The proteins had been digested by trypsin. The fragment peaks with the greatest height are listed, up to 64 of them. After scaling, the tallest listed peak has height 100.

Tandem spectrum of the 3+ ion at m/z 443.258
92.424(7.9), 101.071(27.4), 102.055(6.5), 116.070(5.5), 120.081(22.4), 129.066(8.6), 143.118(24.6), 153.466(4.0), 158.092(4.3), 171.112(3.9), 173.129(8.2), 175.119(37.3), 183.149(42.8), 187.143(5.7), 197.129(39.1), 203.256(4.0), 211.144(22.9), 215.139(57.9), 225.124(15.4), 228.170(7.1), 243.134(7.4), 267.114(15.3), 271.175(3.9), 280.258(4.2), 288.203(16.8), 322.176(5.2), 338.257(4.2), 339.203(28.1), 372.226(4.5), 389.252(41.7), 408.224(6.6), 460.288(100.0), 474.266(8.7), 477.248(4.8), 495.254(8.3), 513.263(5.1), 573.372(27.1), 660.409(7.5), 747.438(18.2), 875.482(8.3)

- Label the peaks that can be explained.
    101.071 imm. Q
  102.055 a1
  158.092 y1-NH3
  175.119 y1
  183.149 LP-CO internal
  211.144 LP internal
  215.139 a2
  225.124 b2-H2O
  243.134 b2
  271.175 y2-NH3
  288.203 y2
  322.176 b3-H2O
  339.203 PLQ internal
  372.226 y3-NH3
  389.252 y3
  460.288 y4
  513.263 PLQSS internal
  573.372 y5
  660.409 y6
  747.438 y7

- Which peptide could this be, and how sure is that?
  ELPLQSSIATLR
Confidence: 99%

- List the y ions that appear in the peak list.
  y1, y2, y3, y4, y5, y6 and y7.

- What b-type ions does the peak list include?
  b2.

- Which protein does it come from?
  Fumarate reductase iron-sulfur subunit (frdB, O06914, Helicobacter pylori), residues 224 to 235.